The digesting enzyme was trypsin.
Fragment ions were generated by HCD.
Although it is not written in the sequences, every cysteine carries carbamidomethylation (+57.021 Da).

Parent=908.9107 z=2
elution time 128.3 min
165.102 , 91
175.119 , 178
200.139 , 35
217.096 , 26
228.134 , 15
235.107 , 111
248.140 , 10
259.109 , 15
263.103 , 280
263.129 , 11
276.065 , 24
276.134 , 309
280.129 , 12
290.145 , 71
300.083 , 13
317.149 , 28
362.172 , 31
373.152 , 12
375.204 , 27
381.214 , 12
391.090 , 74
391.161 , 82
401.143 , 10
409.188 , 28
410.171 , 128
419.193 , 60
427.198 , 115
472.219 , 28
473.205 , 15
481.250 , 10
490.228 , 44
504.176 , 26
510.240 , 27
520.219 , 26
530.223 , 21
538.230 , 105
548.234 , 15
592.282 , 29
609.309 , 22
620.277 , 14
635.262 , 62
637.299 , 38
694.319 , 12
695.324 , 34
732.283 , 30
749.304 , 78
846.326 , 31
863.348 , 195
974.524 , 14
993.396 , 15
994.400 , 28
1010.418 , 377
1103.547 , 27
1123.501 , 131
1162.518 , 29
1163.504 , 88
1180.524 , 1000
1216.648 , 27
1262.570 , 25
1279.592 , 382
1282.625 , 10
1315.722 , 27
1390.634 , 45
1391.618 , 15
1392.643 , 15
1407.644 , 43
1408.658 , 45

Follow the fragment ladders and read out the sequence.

The neutral mass calculated from the precursor m/z 908.9107 and charge 2+ is 1815.807 Da.

y ions in order from the C-terminus, measured from water plus a proton (19.018):
y1 175.119: +156.101 = R
y2 290.145: +115.026 = D
y3 419.193: +129.048 = E
y4 548.234: +129.041 = E
y5 635.262: +87.028 = S
y6 749.304: +114.042 = N
y7 863.348: +114.044 = N
y8 1010.418: +147.070 = F
y9 1123.501: +113.083 = L/I
y10 1180.524: +57.023 = G
y11 1279.592: +99.068 = V
y12 1407.644: +128.052 = Q
Mass difference, last y ion to MH+: 409.17 = residues left unassigned

Start at 1.007 (a proton) and follow the b series from the N-terminus:
b2 263.103: +262.096 = a gap that fits D + F, or M + M (order open)
b3 410.171: +147.068 = F
b4 538.230: +128.059 = Q
b5 637.299: +99.069 = V
b6 694.319: +57.020 = G

Together the steps give (262.096 Da)FQVGLFNNSEEDR, with each open stretch written as its mass. L is written for L/I.

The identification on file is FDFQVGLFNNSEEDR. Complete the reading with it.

- FD: calculated 262.095, observed 262.096
Total: 1815.806 Da calculated, 1815.807 Da from the precursor.

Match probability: 0.99
Assignments: 175.119 is y1, 200.139 is QV-28 internal, 228.134 is QV internal, 235.107 is a2, 248.140 is FQ-28 internal, 263.103 is b2, 276.134 is FQ internal, 290.145 is y2, 375.204 is FQV internal, 391.161 is DFQ internal, 410.171 is b3, 419.193 is y3, 490.228 is DFQV internal, 520.219 is b4-18, 530.223 is y4-18, 538.230 is b4, 548.234 is y4, 620.277 is b5-17, 635.262 is y5, 637.299 is b5, 694.319 is b6, 695.324 is y12-18^2+, 732.283 is y6-17, 749.304 is y6, 846.326 is y7-17, 863.348 is y7, 993.396 is y8-17, 1010.418 is y8, 1123.501 is y9, 1162.518 is y10-18, 1163.504 is y10-17, 1180.524 is y10, 1262.570 is y11-17, 1279.592 is y11, 1390.634 is y12-17, 1407.644 is y12, 1408.658 is y12 isotope